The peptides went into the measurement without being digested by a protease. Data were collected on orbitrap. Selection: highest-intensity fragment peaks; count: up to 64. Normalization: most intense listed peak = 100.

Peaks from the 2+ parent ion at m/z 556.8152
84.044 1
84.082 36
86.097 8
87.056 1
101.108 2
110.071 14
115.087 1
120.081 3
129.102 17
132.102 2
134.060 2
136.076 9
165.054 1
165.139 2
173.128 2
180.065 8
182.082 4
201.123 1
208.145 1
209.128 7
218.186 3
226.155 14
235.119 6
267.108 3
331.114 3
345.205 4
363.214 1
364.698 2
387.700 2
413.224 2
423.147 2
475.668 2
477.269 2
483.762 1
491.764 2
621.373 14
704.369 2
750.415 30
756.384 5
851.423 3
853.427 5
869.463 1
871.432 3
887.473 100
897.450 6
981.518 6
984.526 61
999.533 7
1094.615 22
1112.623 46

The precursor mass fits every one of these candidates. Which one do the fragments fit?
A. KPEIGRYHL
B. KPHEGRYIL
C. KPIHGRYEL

The answer is KPHEGRYIL, option B.

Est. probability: 0.99
Ion assignments: 84.044 (immonium E-H2O), 84.082 (immonium K-NH3), 86.097 (immonium L/I), 101.108 (a(1)), 110.071 (immonium H), 132.102 (y(1)), 136.076 (immonium Y), 208.145 (b(2)-H2O), 209.128 (b(2)-NH3), 226.155 (b(2)), 235.119 (int PH), 267.108 (int HE), 345.205 (b(3)-H2O), 363.214 (b(3)), 483.762 (y(8)-H2O 2+), 621.373 (y(5)), 750.415 (y(6)), 851.423 (b(7)-NH3), 869.463 (y(7)-H2O), 887.473 (y(7)), 981.518 (b(8)), 984.526 (y(8)), 1112.623 (precursor)